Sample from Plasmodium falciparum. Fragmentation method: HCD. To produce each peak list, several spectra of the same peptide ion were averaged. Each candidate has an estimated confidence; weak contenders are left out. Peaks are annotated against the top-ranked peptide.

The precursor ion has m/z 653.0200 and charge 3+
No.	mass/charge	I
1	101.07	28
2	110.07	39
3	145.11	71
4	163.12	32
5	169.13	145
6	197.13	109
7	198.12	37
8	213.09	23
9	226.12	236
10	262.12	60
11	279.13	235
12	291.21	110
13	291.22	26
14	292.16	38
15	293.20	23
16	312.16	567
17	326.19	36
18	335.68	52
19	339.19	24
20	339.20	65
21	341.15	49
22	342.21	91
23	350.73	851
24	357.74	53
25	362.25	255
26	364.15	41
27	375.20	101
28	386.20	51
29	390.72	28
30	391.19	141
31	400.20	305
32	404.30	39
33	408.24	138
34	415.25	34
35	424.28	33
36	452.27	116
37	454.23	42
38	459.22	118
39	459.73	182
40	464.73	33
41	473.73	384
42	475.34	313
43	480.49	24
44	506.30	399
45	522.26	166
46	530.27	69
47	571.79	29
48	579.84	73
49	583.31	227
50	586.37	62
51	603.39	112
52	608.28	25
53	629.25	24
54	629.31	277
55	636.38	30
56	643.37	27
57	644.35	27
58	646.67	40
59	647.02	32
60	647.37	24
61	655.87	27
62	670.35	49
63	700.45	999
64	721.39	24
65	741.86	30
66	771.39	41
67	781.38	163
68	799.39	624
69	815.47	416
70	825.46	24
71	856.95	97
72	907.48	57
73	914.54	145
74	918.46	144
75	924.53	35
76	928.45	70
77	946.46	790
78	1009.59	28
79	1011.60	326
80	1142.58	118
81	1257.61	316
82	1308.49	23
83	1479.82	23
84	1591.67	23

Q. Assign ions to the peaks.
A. 291.21 [y1 +K(itraq4)], 362.25 [y2 +A], 475.34 [y3 +L], 603.39 [y4 +Q], 700.45 [y5 +P], 350.73 [y5²⁺], 815.47 [y6 +D], 408.24 [y6²⁺], 914.54 [y7 +V], 1011.60 [y8 +P], 506.30 [y8²⁺], 579.84 [y9²⁺ +F], 339.19 [b2 +(itraq4)-GH], 452.27 [b3 +L], 583.31 [b4 +M], 292.16 [b4²⁺], 670.35 [b5 +S], 335.68 [b5²⁺], 799.39 [b6 +E], 400.20 [b6²⁺], 946.46 [b7 +F], 473.73 [b7²⁺], 522.26 [b8²⁺ +P], 1142.58 [b9 +V], 571.79 [b9²⁺], 1257.61 [b10 +D], 629.31 [b10²⁺], 741.86 [b12²⁺ +PQ], 586.37 [y4-NH3], 342.21 [y5-NH3²⁺], 781.38 [b6-H2O], 391.19 [b6-H2O²⁺], 928.45 [b7-H2O], 464.73 [b7-H2O²⁺], 424.28 [a3], 771.39 [a6], 918.46 [a7], 647.02 [prec-H2O³⁺], 169.13 [int PV-CO], 197.13 [int PV], 198.12 [int PQ-CO], 213.09 [int DP], 226.12 [int PQ], 312.16 [int PVD], 339.20 [int PQL], 341.15 [int DPQ], 364.15 [int SEF], 454.23 [int DPQL], 459.22 [int FPVD], 101.07 [imm(Q)], 110.07 [imm(H)], 145.11 [cleaved tag]

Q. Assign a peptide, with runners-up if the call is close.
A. (itraq4)-GHLMSEFPVDPQLAK(itraq4) [99%]

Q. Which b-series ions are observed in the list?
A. b2, b3, b4, b5, b6, b7, b8, b9, b10 and b12.

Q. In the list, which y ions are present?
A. y1, y2, y3, y4, y5, y6, y7, y8 and y9.

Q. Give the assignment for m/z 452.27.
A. The ion b3 accounts for m/z 452.27: the first 3 residues (GHL), charge 1+.